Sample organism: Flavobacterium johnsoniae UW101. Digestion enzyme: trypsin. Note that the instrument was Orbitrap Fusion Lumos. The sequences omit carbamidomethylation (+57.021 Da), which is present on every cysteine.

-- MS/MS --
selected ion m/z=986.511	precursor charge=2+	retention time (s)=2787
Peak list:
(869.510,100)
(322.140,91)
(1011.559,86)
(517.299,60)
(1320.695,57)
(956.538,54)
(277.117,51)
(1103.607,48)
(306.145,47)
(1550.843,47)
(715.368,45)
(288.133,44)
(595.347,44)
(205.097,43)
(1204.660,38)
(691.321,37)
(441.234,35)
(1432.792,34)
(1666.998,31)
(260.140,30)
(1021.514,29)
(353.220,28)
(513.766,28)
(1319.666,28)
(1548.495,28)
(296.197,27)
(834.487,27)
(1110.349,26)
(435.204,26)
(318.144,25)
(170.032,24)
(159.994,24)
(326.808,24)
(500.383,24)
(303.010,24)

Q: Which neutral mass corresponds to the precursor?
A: M = (m/z − 1.00728) × 2 = 1971.007 Da.

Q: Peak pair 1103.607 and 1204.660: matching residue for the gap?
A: A residue mass of 101.048, that of threonine (T), matches the observed gap of 101.053.

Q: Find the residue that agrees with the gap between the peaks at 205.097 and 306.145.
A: The observed gap, 101.048, agrees with the residue mass of threonine (T), 101.048.

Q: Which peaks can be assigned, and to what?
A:
m/z 205.097: b2
m/z 288.133: b3-18
m/z 306.145: b3
m/z 353.220: internal-PAAI
m/z 435.204: b4-18
m/z 517.299: y4
m/z 595.347: internal-PAAIEL
m/z 869.510: y8
m/z 956.538: y9
m/z 1103.607: y10
m/z 1204.660: y11

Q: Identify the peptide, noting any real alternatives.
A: {"FGTFSLDTFSPAAIELQK": 0.99}

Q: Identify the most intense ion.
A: Peak m/z 869.510 -> y8: the last 8 residues (PAAIELQK), charge 1+.